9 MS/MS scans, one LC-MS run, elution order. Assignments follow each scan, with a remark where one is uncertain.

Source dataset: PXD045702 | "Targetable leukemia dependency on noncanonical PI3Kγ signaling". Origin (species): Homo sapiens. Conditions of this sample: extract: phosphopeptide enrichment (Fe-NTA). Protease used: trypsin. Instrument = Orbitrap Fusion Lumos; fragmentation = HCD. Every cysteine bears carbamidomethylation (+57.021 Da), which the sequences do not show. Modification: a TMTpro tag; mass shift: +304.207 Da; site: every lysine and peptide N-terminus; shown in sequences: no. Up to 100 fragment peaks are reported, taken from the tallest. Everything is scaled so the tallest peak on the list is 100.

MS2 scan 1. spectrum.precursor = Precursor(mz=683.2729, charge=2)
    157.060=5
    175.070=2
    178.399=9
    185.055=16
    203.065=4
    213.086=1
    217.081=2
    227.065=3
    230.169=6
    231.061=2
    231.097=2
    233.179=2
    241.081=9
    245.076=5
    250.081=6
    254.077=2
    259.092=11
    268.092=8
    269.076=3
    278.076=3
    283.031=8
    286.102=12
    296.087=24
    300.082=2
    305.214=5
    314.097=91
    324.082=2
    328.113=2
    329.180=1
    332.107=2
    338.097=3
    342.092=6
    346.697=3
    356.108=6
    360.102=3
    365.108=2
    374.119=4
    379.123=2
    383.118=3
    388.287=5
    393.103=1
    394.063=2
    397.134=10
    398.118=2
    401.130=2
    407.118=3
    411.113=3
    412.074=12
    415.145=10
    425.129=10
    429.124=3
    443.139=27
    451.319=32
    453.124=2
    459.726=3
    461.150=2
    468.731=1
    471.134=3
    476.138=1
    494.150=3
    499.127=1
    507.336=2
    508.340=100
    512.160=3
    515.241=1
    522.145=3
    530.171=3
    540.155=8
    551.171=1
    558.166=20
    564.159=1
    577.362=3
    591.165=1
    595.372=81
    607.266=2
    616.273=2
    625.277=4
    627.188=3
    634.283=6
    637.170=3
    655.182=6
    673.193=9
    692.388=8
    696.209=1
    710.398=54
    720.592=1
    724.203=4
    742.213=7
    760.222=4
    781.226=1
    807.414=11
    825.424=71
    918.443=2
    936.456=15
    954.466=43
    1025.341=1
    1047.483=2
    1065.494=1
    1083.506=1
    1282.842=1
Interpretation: unidentified
Observed mass: 1364.531 Da

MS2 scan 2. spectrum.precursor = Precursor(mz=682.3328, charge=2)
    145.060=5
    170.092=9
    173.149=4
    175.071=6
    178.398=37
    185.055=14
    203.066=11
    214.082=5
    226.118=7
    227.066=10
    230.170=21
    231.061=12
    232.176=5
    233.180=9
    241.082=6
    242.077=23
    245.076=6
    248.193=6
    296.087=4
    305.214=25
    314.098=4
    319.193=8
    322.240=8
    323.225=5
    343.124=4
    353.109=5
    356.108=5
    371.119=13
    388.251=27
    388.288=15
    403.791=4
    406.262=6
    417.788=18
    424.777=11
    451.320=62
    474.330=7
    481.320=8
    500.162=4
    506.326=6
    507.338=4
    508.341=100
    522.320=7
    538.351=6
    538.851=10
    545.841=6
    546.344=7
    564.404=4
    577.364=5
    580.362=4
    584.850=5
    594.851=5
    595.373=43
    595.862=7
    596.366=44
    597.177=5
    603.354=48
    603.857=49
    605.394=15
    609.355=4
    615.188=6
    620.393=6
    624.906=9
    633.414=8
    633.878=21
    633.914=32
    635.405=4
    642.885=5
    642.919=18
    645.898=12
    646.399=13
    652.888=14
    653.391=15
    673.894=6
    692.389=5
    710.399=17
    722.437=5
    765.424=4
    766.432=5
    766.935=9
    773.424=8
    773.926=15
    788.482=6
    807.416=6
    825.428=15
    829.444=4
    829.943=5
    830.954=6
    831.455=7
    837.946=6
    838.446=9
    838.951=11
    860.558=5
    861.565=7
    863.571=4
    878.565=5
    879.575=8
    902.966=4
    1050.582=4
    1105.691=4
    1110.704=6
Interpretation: unassigned
Observed mass: 1362.651 Da

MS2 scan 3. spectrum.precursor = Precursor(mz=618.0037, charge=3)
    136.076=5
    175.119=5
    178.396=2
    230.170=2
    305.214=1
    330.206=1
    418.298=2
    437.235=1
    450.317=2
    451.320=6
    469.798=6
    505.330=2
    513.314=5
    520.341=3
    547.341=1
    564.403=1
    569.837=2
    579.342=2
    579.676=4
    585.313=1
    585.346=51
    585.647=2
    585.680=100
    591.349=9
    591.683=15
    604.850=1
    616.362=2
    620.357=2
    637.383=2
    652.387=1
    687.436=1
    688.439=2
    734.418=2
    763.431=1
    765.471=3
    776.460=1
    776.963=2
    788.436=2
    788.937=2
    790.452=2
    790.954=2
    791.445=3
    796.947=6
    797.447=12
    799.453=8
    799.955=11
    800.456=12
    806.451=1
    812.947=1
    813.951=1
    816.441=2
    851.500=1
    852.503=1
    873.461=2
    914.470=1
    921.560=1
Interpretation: LES[Phospho]AEGVLRPGAIR, probability 90%
Molecular formula: C71[13C]7H136N21[15N]2O26P | Cleavages seen: 6 of 13 | Observed mass: 1850.989 Da | Stretches of unproven order: A4-E5, G6-R9, P10-I13
Fragment annotation:
  175.119 y(1)
  305.214 cleaved tag
  418.298 b(1)
  469.798 y(9)++
  513.314 y(5)
  547.341 b(2)
  569.837 y(11)++
  585.346 parent-H3PO4+++
  585.680 parent-H3PO4+++ 13C
  616.362 b(3)-H3PO4
  652.387 y(6)-NH3
  765.471 y(7)-NH3
  790.452 b(13)-H3PO4++
  790.954 b(13)-H3PO4++ 13C
  816.441 b(5)-H3PO4
  873.461 b(6)-H3PO4
  921.560 y(9)-NH3

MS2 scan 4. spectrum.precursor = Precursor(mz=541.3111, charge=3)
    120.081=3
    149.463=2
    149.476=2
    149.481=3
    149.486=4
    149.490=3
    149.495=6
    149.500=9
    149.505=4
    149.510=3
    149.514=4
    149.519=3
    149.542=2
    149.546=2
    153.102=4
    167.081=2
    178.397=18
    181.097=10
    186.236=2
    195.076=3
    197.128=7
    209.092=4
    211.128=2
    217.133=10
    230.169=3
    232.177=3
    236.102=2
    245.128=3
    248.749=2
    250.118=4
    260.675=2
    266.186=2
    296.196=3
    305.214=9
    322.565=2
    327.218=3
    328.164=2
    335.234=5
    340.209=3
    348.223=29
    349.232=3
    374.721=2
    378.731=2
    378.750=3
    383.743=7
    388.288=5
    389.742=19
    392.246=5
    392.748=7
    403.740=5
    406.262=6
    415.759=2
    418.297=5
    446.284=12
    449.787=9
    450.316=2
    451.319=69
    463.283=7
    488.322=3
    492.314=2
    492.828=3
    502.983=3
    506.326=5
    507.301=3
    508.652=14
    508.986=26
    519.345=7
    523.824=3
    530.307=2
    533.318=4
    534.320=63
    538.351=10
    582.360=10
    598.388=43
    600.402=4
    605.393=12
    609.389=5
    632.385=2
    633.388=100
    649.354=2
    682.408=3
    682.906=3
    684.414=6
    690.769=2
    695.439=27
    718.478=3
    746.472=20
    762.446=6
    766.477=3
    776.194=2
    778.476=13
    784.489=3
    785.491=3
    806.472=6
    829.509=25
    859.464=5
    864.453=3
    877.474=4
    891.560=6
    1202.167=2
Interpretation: unknown
Observed mass: 1620.911 Da

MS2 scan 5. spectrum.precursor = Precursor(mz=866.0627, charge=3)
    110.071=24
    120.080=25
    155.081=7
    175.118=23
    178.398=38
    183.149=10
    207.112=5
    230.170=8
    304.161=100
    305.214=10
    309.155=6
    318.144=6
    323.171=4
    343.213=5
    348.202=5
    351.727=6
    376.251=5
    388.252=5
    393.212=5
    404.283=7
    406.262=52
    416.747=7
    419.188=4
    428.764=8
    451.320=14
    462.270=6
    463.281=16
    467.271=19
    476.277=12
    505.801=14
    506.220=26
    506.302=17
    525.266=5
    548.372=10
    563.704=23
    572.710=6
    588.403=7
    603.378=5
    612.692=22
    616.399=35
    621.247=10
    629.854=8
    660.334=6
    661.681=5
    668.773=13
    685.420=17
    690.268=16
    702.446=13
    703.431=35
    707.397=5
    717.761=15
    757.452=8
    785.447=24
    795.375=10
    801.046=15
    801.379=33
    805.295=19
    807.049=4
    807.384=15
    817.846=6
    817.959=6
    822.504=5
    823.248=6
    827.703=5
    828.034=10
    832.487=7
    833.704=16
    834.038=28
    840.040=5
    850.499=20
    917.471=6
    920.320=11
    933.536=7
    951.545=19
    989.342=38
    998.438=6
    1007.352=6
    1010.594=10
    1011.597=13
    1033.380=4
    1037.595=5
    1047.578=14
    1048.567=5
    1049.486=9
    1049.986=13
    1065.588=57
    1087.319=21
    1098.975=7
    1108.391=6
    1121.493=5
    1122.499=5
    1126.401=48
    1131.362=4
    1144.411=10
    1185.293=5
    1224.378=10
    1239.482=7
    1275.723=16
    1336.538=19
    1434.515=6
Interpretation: not identified
Observed mass: 2595.166 Da

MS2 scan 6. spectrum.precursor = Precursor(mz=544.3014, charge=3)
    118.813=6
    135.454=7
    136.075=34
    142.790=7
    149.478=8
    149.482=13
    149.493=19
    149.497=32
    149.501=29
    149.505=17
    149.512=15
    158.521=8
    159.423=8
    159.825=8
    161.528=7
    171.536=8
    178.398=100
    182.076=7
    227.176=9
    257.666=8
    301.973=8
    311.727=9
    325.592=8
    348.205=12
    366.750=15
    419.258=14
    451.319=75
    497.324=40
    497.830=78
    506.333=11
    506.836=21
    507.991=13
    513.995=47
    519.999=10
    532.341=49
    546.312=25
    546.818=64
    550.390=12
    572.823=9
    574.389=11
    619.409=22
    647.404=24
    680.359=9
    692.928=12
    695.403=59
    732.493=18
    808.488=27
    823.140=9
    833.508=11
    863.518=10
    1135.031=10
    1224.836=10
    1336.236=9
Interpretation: unidentified
Observed mass: 1629.882 Da

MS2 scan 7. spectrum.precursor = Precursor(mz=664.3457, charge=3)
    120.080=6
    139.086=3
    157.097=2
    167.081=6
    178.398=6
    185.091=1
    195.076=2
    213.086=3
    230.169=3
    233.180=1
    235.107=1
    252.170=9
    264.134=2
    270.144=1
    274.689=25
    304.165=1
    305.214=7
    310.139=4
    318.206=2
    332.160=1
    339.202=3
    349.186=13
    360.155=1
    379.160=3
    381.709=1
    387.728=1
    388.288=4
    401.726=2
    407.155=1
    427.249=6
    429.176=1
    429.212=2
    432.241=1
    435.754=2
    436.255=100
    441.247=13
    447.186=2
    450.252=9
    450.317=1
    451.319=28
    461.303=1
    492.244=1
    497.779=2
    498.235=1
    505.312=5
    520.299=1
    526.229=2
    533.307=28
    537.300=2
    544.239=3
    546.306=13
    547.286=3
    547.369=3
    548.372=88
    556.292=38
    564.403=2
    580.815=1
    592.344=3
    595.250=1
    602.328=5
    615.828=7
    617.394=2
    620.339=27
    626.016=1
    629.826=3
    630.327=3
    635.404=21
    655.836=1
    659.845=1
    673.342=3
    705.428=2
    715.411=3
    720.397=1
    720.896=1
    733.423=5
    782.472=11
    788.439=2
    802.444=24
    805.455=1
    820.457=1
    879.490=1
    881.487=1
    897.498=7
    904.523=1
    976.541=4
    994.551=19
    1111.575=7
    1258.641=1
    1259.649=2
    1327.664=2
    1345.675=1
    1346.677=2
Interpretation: no peptide assigned
Observed mass: 1990.015 Da

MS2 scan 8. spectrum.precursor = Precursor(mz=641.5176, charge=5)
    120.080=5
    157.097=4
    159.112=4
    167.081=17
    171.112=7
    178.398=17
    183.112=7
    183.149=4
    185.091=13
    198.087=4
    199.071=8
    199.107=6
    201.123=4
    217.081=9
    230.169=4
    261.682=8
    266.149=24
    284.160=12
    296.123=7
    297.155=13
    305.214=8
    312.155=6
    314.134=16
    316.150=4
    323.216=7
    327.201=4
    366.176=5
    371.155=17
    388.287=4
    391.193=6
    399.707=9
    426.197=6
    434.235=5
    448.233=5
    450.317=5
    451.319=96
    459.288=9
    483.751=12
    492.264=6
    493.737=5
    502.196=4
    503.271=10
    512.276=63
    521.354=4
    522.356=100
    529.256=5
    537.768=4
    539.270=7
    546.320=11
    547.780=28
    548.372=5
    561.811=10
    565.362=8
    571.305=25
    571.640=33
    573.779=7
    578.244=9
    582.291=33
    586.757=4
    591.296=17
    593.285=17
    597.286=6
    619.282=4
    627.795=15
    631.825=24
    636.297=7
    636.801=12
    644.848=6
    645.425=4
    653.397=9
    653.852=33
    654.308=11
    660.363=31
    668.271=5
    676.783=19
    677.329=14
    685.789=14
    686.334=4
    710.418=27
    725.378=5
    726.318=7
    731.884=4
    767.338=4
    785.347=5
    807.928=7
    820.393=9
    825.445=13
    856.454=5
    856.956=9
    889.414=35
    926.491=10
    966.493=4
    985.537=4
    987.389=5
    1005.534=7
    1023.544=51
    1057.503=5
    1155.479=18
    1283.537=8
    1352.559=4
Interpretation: unassigned
Observed mass: 3202.552 Da

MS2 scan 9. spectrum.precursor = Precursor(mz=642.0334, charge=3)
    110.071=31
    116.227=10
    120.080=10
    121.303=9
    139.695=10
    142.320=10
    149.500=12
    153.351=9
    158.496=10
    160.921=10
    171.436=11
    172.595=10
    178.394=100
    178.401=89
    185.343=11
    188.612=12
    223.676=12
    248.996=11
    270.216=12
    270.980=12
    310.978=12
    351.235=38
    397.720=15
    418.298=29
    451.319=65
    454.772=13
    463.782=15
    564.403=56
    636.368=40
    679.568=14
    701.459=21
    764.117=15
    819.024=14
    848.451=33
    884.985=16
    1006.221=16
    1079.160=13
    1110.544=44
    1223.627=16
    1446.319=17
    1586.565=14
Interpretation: ISMPDFDLHLK, probability 95%
Molecular formula: C76[13C]14H144N16[15N]4O23S | Cleavages seen: 7 of 10 | Observed mass: 1923.078 Da | Stretches of unproven order: S2-M3, P4-D5, F6-D7
Fragment annotation:
  110.071 imm(H)
  120.080 imm(F)
  351.235 y(3)++
  418.298 b(1)
  451.319 y(1)
  564.403 y(2)
  636.368 b(3)
  701.459 y(3)
  848.451 b(5)
  1110.544 b(7)
  1223.627 b(8)